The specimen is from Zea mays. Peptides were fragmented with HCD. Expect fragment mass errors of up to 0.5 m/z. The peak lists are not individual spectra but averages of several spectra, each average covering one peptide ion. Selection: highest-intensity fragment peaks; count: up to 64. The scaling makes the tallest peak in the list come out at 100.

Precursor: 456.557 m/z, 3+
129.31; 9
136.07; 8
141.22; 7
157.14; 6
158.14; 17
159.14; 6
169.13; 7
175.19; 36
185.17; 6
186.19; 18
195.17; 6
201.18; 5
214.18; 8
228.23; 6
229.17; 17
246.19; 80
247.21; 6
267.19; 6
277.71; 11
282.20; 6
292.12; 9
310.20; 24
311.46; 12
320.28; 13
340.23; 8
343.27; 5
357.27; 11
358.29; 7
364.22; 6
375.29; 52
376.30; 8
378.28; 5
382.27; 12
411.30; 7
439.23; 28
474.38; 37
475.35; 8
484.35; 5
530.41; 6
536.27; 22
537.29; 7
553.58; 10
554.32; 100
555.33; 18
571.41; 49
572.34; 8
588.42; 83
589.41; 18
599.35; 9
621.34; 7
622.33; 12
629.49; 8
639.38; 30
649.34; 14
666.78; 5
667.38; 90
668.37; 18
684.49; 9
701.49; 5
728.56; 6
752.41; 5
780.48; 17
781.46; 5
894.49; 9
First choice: DGHEDLLNVEAR
ID confidence: 99%
Elemental formula: C56H90N18O22
Calculated monoisotopic mass: 1366.6477 Da
Matched intensity: 76%
Bond coverage: 9 of 11
Assigned peaks: 554.32 [b5+], 667.38 [b6+], 588.42 [y5+], 246.19 [y2+], 375.29 [y3+], 571.41 [y5-NH3+], 474.38 [y4+], 175.19 [y1+], 439.23 [b4+], 310.20 [b3+], 536.27 [b5-H2O+], 589.41 [y5+ 13C], 555.33 [b5+ 13C], 668.37 [b6+ 13C], 229.17 [y2-NH3+], 780.48 [b7+], 158.14 [y1-NH3+], 649.34 [b6-H2O+], 277.71 [b5++], 357.27 [y3-H2O+], 684.49 [y6-NH3+], 894.49 [b8+], 292.12 [b3-H2O+], 376.30 [y3+ 13C], 475.35 [y4+ 13C], 572.34 [y5-NH3+ 13C], 411.30 [a4+], 537.29 [b5-H2O+ 13C], 282.20 [a3+], 228.23 [y2-H2O+], 701.49 [y6+], 781.46 [b7+ 13C]